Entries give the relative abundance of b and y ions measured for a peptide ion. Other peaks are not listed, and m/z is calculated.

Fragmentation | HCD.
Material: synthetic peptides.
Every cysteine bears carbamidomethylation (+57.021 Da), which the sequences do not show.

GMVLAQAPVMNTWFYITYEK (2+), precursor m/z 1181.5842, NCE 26
147.11	2	y1+
189.07	6	b2+
276.16	7	y2+
288.14	45	b3+
401.22	24	b4+
439.22	11	y3+
472.26	46	b5+
540.27	28	y4+
600.32	30	b6+
653.35	21	y5+
671.35	100	b7+
768.41	3	b8+
816.41	15	y6+
846.41	21	y13++
867.48	7	b9+
881.93	16	y14++
945.96	8	y15++
963.48	12	y7+
981.48	8	y16++
998.52	9	b10+
1038.02	7	y17++
1149.56	17	y8+
1250.61	11	y9+
1364.65	15	y10+
1495.69	11	y11+
1691.81	81	y13+
1762.85	18	y14+

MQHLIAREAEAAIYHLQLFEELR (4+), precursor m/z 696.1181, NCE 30
175.12	9	y1+
260.11	15	b2+
288.20	24	y2+
397.17	25	b3+
417.25	6	y3+
467.75	1	y7++
490.26	3	b8++
510.25	7	b4+
524.30	1	y8++
525.78	4	b9++
546.29	9	y4+
578.96	17	b15+++
590.30	8	b10++
592.82	21	y9++
616.66	6	b16+++
623.33	3	b5+
625.82	19	b11++
659.34	33	b17+++
661.34	42	b12++
674.36	9	y10++
693.36	29	y5+
694.37	9	b6+
697.04	6	b18+++
717.88	17	b13++
720.38	19	y18+++
730.90	3	y11++
758.07	38	y19+++
766.42	4	y12++
795.77	55	y20+++
799.41	11	b14++
801.94	7	y13++
806.44	33	y6+
841.46	100	y21+++
866.46	4	y14++
867.94	3	b15++
884.14	11	y22+++
901.98	1	y15++
934.50	56	y7+
966.50	1	y16++
988.51	4	b17++
1045.05	3	b18++
1047.58	36	y8+
1118.59	5	b19++
1184.64	9	y9+
1321.67	3	b12+
1347.71	5	y10+
1434.75	2	b13+
1597.82	1	b14+

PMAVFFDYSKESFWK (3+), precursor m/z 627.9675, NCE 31
147.11	48	y1+
229.10	53	b2+
300.14	60	b3+
333.19	32	y2+
399.21	29	b4+
412.72	7	y6++
456.23	10	y7++
480.26	7	y3+
537.77	29	y8++
546.27	18	b5+
567.29	19	y4+
595.28	14	y9++
668.81	34	y10++
693.34	5	b6+
696.34	31	y5+
742.35	100	y11++
791.88	34	y12++
808.37	20	b7+
824.43	19	y6+
827.40	74	y13++
892.92	39	y14++
911.46	30	y7+
1074.53	18	y8+
1189.55	31	y9+
1336.62	24	y10+
1483.69	15	y11+

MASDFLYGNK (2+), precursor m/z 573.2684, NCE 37
147.11	29	y1+
203.08	50	b2+
261.16	41	y2+
290.12	21	b3+
318.18	69	y3+
405.14	9	b4+
481.24	100	y4+
594.32	43	y5+
741.39	42	y6+
856.42	17	y7+
943.45	44	y8+
1014.49	34	y9+

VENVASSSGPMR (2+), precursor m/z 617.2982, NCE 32
175.12	3	y1+
229.12	27	b2+
343.16	40	b3+
403.21	3	y3+
442.23	6	b4+
460.23	7	y4+
513.27	2	b5+
547.27	9	y5+
634.30	17	y6+
721.33	53	y7+
774.36	5	b8+
792.37	100	y8+
891.44	16	y9+
1005.48	31	y10+
1134.52	3	y11+

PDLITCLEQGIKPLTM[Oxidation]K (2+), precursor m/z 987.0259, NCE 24
147.11	5	y1+
213.09	13	b2+
294.15	18	y2+
326.17	46	b3+
395.20	21	y3+
439.26	26	b4+
540.30	16	b5+
605.33	100	y5+
700.33	12	b6+
733.43	55	y6+
767.90	18	y13++
813.42	17	b7+
824.44	12	y14++
846.51	7	y7+
880.99	33	y15++
903.53	26	y8+
913.97	7	b16++
938.50	6	y16++
942.46	30	b8+
1031.59	22	y9+
1127.54	17	b10+
1160.63	23	y10+
1240.62	51	b11+
1273.72	11	y11+
1368.72	35	b12+
1433.75	18	y12+
1534.80	31	y13+
1578.86	10	b14+

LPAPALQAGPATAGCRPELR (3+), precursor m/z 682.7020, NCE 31
175.12	6	y1+
211.14	19	b2+
282.18	18	b3+
288.20	14	y2+
379.23	2	b4+
450.27	5	b5+
514.30	4	y4+
530.27	1	y9++
563.36	1	b6+
614.32	9	y11++
642.83	36	y12++
678.35	47	y13++
691.41	1	b7+
742.38	47	y14++
762.45	1	b8+
798.92	34	y15++
819.47	1	b9+
834.44	28	y16++
879.95	2	b18++
882.96	100	y17++
887.45	1	y7+
918.48	46	y18++
967.01	14	y19++
1284.65	1	y12+